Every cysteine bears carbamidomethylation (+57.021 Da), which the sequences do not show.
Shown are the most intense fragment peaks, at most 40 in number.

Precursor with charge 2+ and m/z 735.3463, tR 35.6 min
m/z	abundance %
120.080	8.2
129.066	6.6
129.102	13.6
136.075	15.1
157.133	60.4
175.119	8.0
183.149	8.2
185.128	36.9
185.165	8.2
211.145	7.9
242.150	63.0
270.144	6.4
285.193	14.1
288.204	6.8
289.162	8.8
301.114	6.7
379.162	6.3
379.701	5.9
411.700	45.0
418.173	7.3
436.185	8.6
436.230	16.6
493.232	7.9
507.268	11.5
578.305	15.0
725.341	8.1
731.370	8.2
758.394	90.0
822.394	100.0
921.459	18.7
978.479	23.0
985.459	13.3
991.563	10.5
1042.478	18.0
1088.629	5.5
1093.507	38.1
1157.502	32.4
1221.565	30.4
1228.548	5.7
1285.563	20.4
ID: ALGAN(deam)GYPM(ox)AAFNR 0.98
Intensity explained: 86%
Cleavages seen: 12 of 13
Precursor neutral mass: 1468.678 Da
Order not fixed by the main ion series: A1-L2
What each peak is:
imm. F: 120.080
int(GA): 129.066
imm. Y: 136.075
a2: 157.133
y1: 175.119
b2: 185.128
b3: 242.150
y2: 289.162
int(GAN(deam)G): 301.114
y7-CH4SO^2+: 379.701
y7^2+: 411.700
y3: 436.230
y8^2+: 493.232
y4: 507.268
y5: 578.305
y6: 725.341
y7-CH4SO: 758.394
y7: 822.394
y8-CH4SO: 921.459
y9-CH4SO: 978.479
y8: 985.459
y9: 1042.478
y10-CH4SO: 1093.507
y10: 1157.502
y12-CH4SO: 1221.565
y11: 1228.548
y12: 1285.563

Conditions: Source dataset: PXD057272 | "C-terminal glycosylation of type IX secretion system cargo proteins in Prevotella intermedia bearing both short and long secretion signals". Material from Prevotella intermedia ATCC 25611 = DSM 20706 was analysed. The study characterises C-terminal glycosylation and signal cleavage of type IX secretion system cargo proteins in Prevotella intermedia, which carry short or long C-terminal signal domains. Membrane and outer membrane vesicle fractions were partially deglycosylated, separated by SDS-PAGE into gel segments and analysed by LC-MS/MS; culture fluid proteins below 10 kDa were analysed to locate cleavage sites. Experimental condition: strain: ATCC 25611; medium: brain-heart infusion and tryptic soy broth with hemin, vitamin K and cysteine; time: 24 h growth. Enzyme used for proteolysis: trypsin. Acquisition was done on Orbitrap Fusion Lumos.